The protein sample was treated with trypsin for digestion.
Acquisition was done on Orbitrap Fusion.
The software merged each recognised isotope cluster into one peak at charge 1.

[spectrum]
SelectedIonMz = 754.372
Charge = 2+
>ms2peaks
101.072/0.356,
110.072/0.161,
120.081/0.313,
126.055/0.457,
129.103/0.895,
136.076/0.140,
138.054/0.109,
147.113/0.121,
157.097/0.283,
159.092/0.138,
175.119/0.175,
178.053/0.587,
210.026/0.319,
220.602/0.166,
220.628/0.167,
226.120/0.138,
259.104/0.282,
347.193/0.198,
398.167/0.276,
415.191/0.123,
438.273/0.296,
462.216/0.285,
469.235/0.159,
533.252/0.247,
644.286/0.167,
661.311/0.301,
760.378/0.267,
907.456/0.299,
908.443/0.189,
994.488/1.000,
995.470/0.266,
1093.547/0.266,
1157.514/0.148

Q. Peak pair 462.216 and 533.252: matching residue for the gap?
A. The step is 71.036; alanine (A) has residue mass 71.037 and matches it.

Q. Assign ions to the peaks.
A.
994.488 → y9
129.103 → a2
101.072 → imm(Q)
120.081 → imm(F)
661.311 → y6
907.456 → y8
462.216 → y4
157.097 → b2
259.104 → SGN internal
398.167 → b5-NH3
760.378 → y7
1093.547 → y10
533.252 → y5
347.193 → y3
644.286 → y6-NH3
226.120 → b3-H2O
415.191 → b5
147.113 → y1

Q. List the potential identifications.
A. GVSGNVSFVQADAEK (high, 99%)

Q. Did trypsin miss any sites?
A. No missed sites.

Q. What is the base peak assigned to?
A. The signal at m/z 994.488 is annotated y9: the last 9 residues (SFVQADAEK), charge 1+.

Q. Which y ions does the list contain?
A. y1, y3, y4, y5, y6, y7, y8, y9 and y10.

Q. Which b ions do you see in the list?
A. b2 and b5.